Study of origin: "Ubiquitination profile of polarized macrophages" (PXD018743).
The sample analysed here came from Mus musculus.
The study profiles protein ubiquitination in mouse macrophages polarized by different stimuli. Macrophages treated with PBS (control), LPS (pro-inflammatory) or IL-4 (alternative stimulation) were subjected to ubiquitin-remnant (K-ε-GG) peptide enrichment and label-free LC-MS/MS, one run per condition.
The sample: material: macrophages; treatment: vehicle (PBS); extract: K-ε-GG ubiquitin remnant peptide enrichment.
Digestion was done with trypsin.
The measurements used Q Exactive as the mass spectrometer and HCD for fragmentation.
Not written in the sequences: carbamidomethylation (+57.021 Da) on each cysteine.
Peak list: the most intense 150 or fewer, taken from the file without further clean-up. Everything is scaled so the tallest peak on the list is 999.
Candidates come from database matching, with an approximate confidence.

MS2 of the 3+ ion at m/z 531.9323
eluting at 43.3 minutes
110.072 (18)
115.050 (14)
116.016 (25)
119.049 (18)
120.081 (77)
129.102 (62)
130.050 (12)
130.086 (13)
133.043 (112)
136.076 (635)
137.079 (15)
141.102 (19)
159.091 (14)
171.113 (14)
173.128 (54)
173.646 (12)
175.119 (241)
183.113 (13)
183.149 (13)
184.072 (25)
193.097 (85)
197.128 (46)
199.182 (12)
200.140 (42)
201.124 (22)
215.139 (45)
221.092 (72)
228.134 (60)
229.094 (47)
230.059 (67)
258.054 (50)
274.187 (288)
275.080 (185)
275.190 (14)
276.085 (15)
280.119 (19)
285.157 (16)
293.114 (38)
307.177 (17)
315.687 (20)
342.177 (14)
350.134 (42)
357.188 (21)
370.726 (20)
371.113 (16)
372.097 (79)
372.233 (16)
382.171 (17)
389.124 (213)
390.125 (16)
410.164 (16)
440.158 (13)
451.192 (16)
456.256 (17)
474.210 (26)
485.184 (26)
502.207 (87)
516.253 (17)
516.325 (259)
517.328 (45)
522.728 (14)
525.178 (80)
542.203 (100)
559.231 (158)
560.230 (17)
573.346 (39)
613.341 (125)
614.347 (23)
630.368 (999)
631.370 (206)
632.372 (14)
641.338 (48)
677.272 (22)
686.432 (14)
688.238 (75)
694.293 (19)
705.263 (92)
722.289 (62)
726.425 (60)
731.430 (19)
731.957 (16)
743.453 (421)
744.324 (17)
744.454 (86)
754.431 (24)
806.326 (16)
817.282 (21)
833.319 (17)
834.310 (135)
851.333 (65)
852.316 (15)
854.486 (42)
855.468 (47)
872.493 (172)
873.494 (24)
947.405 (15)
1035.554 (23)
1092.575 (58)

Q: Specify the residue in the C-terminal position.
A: R (arginine).

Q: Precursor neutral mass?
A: It is 1592.775 Da, since (m/z − 1.00728) × 3 gives that value.

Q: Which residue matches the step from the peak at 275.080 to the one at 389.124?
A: Between the peaks lies a gap of 114.044, matching asparagine (N), for which the residue mass is 114.043.

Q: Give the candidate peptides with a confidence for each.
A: CNNLGYEINK[+114.0429]VR
Confidence: high, 99%

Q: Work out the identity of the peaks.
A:
133.043 → a1
136.076 → immonium Y
137.079 → immonium Y isotope
171.113 → int LG
175.119 → y1
193.097 → int GY-CO
200.140 → int NL-CO
221.092 → int GY
228.134 → int NL
229.094 → int NN
258.054 → b2-NH3
274.187 → y2
275.080 → b2
275.190 → y2 isotope
276.085 → b2 isotope
285.157 → int NLG
293.114 → int YE
307.177 → y4-NH3(2+)
315.687 → y4(2+)
342.177 → int NNL
350.134 → int GYE
357.188 → int NK[+114.0429]
371.113 → b3-H2O
372.097 → b3-NH3
372.233 → y5(2+)
389.124 → b3
390.125 → b3 isotope
456.256 → int NK[+114.0429]V
474.210 → a4
485.184 → b4-NH3
502.207 → b4
516.325 → y3
517.328 → y3 isotope
542.203 → b5-NH3
559.231 → b5
560.230 → b5 isotope
613.341 → y4-NH3
614.347 → y4-NH3 isotope
630.368 → y4
631.370 → y4 isotope
632.372 → y4 2nd isotope
694.293 → a6
705.263 → b6-NH3
722.289 → b6
726.425 → y5-NH3
743.453 → y5
744.454 → y5 isotope
833.319 → b7-H2O
834.310 → b7-NH3
851.333 → b7
854.486 → y6-H2O
855.468 → y6-NH3
872.493 → y6
873.494 → y6 isotope
1035.554 → y7
1092.575 → y8

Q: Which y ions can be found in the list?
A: y1, y2, y3, y4, y5, y6, y7 and y8.